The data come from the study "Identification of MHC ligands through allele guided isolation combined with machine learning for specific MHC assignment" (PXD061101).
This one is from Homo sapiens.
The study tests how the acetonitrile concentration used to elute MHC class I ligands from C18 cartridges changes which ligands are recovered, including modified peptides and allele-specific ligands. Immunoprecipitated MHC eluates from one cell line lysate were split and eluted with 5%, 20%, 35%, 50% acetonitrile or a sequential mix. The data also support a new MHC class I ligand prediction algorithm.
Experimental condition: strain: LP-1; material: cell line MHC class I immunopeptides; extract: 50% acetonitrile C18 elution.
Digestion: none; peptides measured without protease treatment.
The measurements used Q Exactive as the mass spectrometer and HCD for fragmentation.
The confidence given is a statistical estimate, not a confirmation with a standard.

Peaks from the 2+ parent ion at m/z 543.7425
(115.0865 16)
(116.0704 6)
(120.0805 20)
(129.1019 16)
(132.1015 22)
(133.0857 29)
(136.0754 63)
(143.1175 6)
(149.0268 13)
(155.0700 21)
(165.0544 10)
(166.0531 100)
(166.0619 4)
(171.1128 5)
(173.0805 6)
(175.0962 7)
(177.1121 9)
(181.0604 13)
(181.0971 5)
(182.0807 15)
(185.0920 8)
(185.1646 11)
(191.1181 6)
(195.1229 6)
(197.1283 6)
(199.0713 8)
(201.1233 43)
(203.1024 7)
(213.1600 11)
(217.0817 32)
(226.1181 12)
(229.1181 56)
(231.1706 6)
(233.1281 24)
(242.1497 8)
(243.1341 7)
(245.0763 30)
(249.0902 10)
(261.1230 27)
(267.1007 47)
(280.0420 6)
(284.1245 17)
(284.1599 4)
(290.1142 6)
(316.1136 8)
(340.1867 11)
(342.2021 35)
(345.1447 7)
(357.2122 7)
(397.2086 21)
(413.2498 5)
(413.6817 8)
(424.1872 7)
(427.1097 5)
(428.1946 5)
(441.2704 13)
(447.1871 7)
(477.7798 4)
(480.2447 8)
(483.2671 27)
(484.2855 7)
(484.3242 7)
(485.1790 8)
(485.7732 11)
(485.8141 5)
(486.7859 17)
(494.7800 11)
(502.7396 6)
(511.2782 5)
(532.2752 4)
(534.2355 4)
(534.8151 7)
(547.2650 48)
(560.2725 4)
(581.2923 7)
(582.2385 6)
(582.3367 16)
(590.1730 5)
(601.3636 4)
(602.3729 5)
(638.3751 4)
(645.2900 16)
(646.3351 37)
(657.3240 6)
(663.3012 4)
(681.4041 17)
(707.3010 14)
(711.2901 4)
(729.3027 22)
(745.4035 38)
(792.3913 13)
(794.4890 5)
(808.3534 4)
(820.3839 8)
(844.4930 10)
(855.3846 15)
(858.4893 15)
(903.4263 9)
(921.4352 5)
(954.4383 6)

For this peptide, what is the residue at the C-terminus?
Methionine, symbol M.

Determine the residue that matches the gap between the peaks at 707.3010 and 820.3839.
The step is 113.0829; leucine or isoleucine (L/I) has residue mass 113.0841 and matches it.

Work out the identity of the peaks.
Y immonium 136.0754 | y1 166.0531 | y2-CH4SO 203.1024 | a2 233.1281 | y2-H2O 249.0902 | b2 261.1230 | y2 267.1007 | internal PGE 284.1245 | internal PGEL 397.2086 | b3 424.1872 | internal YPGE 447.1871 | y6-H2O 645.2900 | internal PYPGEL 657.3240 | y6 663.3012 | b6 707.3010 | a7 792.3913 | y7-H2O 808.3534 | b7 820.3839 | b8-H2O 903.4263 | b8 921.4352

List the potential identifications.
1. YPYPGELTM(ox) (confidence 0.99)